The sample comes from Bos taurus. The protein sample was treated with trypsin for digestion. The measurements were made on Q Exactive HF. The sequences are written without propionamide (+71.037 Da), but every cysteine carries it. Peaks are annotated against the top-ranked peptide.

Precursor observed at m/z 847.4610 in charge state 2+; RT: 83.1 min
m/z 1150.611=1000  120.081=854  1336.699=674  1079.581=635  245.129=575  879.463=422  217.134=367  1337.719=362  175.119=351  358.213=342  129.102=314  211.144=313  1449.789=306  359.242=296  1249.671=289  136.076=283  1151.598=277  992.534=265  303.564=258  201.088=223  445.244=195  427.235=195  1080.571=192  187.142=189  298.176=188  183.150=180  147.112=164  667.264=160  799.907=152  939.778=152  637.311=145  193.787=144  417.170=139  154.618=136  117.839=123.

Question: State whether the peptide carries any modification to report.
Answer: No modifications to list.

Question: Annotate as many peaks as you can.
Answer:
y10 1150.611
imm. F 120.081
y12 1336.699
y9 1079.581
b2 245.129
y7 879.463
a2 217.134
y1 175.119
b3 358.213
internal PL 211.144
y13 1449.789
y3 359.242
y11 1249.671
imm. Y 136.076
y8 992.534
b4 445.244
b4-H2O 427.235
internal PLS 298.176
internal PL-CO 183.150

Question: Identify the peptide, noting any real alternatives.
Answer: FPLSVASIEYLDALR, 99%